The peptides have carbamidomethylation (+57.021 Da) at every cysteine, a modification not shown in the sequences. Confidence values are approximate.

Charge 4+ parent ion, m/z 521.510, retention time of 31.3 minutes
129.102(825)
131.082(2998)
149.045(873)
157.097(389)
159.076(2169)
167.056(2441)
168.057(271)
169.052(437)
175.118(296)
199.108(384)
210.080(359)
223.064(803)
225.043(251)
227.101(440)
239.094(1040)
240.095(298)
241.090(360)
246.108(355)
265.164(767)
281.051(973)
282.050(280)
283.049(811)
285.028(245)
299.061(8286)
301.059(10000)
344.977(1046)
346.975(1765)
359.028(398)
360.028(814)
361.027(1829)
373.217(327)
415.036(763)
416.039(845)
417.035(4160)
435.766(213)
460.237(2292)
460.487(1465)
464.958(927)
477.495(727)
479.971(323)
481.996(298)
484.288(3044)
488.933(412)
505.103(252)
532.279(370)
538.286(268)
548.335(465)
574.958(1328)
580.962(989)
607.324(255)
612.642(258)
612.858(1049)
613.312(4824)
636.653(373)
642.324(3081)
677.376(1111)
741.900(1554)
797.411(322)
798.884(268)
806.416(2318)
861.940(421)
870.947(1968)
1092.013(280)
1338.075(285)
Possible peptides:
- SASPEEEQ[Deamidated]EKPILDRPTR - high, 90%
Modifications: deamidation on Q8 | Elemental formula: C87H143N25O34 | Theoretical neutral mass: 2082.0229 Da | Bond coverage: 13 of 17 | Protein's organism: Homo sapiens | Stretches of unproven order: S1-A2, I12-D14, P16-T17
Peak labels:
175.118	y1
373.217	y3
265.164	y4^2+
435.766	y7^2+
484.288	y8^2+
548.335	y9^2+
612.858	y10^2+
677.376	y11^2+
741.900	y12^2+
806.416	y13^2+
870.947	y14^2+
580.962	y14^3+
613.312	y15^3+
460.237	y15^4+
642.324	y16^3+
481.996	y16^4+
159.076	b2
246.108	b3
797.411	y13-18^2+
861.940	y14-18^2+
131.082	a2
460.487	y15^4+ isotope

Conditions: Source organism: Homo sapiens. Fragmented by HCD.